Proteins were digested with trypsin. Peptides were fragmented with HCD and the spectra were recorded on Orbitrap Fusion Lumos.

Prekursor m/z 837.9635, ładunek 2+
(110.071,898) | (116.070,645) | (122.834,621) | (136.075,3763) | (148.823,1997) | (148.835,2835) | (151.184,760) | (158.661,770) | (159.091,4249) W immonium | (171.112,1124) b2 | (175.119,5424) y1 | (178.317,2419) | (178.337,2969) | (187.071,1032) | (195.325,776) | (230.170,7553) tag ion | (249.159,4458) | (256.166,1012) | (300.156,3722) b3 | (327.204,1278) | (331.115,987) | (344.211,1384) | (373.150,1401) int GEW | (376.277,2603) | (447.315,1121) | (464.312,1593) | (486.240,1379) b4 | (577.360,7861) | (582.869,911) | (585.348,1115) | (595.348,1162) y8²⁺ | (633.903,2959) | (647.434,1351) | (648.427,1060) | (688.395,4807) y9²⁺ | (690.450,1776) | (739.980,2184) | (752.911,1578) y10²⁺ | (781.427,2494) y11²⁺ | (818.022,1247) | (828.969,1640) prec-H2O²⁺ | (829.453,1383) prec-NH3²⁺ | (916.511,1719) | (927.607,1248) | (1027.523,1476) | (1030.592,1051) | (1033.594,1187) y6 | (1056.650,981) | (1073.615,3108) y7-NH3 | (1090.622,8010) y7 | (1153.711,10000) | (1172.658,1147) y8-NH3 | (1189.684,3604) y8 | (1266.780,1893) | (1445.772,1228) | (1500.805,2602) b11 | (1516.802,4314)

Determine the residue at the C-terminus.
That is arginine (R).

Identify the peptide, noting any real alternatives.
LGEWVGLC(+57.02)K(+229.16)IDR (confidence 99%)